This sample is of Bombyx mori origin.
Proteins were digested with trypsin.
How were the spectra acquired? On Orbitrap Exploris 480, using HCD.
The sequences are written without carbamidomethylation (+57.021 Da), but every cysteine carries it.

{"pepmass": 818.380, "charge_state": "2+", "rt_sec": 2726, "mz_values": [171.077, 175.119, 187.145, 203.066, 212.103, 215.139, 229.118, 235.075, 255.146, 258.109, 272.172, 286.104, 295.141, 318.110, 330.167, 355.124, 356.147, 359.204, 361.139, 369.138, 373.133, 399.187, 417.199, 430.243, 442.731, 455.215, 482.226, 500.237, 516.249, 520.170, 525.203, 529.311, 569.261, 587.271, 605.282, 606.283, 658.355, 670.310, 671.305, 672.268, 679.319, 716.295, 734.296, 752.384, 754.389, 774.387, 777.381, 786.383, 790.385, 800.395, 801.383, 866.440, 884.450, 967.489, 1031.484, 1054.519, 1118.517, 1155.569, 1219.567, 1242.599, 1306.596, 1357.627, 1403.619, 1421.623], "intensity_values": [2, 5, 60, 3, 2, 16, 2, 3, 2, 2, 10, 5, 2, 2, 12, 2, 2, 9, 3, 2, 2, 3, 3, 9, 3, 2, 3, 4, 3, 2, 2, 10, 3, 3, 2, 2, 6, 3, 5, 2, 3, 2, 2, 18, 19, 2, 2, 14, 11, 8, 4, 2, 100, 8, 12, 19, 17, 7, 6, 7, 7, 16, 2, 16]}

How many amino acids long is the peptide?
Residue count: 15.

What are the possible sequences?
TIDSTSM[Oxidation]PEEVASPR, probability 99%

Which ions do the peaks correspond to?
175.119 -> y1; 272.172 -> y2; 359.204 -> y3; 430.243 -> y4; 529.311 -> y5; 658.355 -> y6; 884.450 -> y8; 442.731 -> y8²⁺; 1031.484 -> y9; 516.249 -> y9²⁺; 1118.517 -> y10; 1219.567 -> y11; 1306.596 -> y12; 1421.623 -> y13; 215.139 -> b2; 330.167 -> b3; 417.199 -> b4; 605.282 -> b6; 255.146 -> y2-NH3; 866.440 -> y8-H2O; 967.489 -> y9-CH4SO; 1054.519 -> y10-CH4SO; 1155.569 -> y11-CH4SO; 1242.599 -> y12-CH4SO; 1357.627 -> y13-CH4SO; 1403.619 -> y13-H2O; 399.187 -> b4-H2O; 500.237 -> b5-H2O; 587.271 -> b6-H2O; 187.145 -> a2; 786.383 -> prec-CH4SO²⁺; 203.066 -> int DS; 229.118 -> int ID; 235.075 -> int SM[Oxidation]; 356.147 -> int PEE; 455.215 -> int PEEV

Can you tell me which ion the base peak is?
m/z 884.450 is due to y8, that is, the last 8 residues (PEEVASPR), charge 1+.

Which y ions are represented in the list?
y1, y2, y3, y4, y5, y6, y8, y9, y10, y11, y12 and y13.

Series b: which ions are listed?
b2, b3, b4 and b6.

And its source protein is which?
Nesprin-1 (A0A8R2LZE5), residues 11598 to 11612 (other genes whose proteins hold it: 8).